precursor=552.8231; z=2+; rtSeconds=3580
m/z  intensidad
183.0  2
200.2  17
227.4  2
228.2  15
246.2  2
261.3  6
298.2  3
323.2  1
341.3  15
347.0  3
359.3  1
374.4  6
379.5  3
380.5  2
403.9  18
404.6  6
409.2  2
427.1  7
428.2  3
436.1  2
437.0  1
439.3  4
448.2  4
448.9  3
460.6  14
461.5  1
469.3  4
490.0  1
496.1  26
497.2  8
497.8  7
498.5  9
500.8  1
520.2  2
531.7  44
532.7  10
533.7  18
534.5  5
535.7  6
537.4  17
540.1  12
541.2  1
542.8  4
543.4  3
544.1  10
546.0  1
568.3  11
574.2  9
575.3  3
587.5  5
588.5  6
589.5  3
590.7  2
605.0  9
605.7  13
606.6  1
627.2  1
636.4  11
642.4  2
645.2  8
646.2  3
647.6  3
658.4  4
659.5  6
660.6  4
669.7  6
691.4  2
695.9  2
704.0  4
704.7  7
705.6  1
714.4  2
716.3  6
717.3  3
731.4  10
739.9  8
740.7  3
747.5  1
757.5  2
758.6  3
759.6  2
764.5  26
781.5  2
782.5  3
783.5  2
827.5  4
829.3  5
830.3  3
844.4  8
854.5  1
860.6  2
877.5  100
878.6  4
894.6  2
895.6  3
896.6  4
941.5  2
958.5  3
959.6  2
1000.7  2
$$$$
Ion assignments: 261.3: y2 +NK | 374.4: y3 +L | 537.4: y4 +Y | 636.4: y5 +V | 764.5: y6 +Q | 877.5: y7 +L | 496.1: y8++ +I | 228.2: b2 +NI | 341.3: b3 +L | 469.3: b4 +Q | 568.3: b5 +V | 731.4: b6 +Y | 844.4: b7 +L | 958.5: b8 +N | 714.4: b6-NH3 | 827.5: b7-NH3 | 200.2: a2 | 544.1: precursor-H2O++ | 878.6: y7 isotope | 959.6: b8 isotope
Sequences that fit:
* NILQVYLNK (confidence 99%)
Calculated monoisotopic mass: 1103.6339 Da
Mass error: -2.0 ppm
Intensity explained: 44%
Bond coverage: 8 of 8
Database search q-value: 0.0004
From protein: Biopolymer transport protein ExbD/TolR (BatF92_33550, A0A139JTP0)
Position in protein: 62-70
Precursor neutral mass: 1103.632 Da

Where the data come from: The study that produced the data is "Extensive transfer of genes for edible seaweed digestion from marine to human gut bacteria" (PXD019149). This sample is of Bacteroides thetaiotaomicron origin. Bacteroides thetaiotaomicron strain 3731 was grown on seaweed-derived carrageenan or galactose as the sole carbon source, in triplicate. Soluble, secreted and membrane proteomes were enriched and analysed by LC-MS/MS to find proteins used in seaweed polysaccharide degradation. Experimental condition: strain: 3731. Proteins were subjected to digestion with trypsin. Data were collected with CID fragmentation on LTQ Orbitrap Classic. The fragment scans are low resolution (about ±0.5 m/z).